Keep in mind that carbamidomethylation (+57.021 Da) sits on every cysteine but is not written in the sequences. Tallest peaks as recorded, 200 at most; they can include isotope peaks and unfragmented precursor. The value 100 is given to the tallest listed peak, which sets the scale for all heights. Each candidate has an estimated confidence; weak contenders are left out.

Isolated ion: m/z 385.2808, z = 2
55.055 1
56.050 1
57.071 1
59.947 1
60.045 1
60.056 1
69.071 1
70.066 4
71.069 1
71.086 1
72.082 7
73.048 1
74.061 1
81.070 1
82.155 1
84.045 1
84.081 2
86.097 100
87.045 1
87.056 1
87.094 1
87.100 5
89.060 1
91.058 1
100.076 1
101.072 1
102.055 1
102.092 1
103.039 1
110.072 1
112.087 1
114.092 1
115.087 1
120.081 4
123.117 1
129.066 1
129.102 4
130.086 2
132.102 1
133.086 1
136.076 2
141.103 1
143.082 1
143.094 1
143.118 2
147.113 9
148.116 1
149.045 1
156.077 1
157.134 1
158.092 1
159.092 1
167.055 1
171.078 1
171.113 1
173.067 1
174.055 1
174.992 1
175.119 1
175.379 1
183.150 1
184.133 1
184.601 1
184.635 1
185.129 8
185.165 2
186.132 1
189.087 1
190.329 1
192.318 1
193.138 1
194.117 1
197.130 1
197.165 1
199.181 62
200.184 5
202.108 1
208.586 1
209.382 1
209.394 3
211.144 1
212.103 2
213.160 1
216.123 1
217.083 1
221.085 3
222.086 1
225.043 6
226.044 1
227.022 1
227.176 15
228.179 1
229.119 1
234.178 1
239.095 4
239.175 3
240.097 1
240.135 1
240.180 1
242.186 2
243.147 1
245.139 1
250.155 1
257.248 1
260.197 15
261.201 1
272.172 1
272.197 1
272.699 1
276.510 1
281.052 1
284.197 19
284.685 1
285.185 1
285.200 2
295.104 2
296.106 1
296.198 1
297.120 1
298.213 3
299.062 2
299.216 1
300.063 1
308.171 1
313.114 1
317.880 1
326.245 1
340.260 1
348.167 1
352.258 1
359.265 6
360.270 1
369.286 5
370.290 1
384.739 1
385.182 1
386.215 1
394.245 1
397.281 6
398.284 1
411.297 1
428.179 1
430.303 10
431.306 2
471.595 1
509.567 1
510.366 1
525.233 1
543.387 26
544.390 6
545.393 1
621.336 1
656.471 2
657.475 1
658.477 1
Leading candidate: LIIAVIK - almost certain
PTMs: none
Molecular formula: C38H72N8O8
Calculated monoisotopic mass: 768.5473 Da
Error: -0.3 ppm
Share of listed intensity explained: 81%
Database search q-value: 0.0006
Species: Cupriavidus necator
Order not fixed by the main ion series: none
Assignments: 72.082 (immonium V), 84.081 (immonium K-NH3), 86.097 (immonium L/I), 129.102 (y1-H2O+), 130.086 (y1-NH3+), 143.118 (int. AV-CO), 147.113 (y1+), 148.116 (y1+ isotope), 157.134 (int. IA-CO), 171.113 (int. AV), 185.129 (int. IA), 185.165 (int. VI-CO), 186.132 (int. IA isotope), 199.181 (a2+), 200.184 (a2+ isotope), 213.160 (int. VI), 227.176 (b2+), 228.179 (b2+ isotope), 242.186 (y2-H2O+), 260.197 (y2+), 261.201 (y2+ isotope), 272.197 (y5++), 272.699 (y5++ isotope), 284.197 (int. IAV), 285.200 (int. IAV isotope), 298.213 (int. IIA), 299.216 (int. IIA isotope), 340.260 (b3+), 359.265 (y3+), 360.270 (y3+ isotope), 397.281 (int. IIAV), 398.284 (int. IIAV isotope), 411.297 (b4+), 430.303 (y4+), 431.306 (y4+ isotope), 510.366 (b5+), 543.387 (y5+), 544.390 (y5+ isotope), 545.393 (y5+ 2nd isotope), 656.471 (y6+), 657.475 (y6+ isotope), 658.477 (y6+ 2nd isotope)

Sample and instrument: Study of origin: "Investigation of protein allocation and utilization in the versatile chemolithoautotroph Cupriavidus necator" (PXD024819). Species sampled: Cupriavidus necator H16. Sample conditions: strain: H16 (DSM 428); genome: GCA_000009285.2; material: whole cells; setting: chemostat steady state; medium: minimal medium, ammonium limitation (fructose carbon source); dilution rate: 0.20 per hour. Peptides were produced with trypsin as the protease. Instrument and fragmentation method: Q Exactive HF, HCD.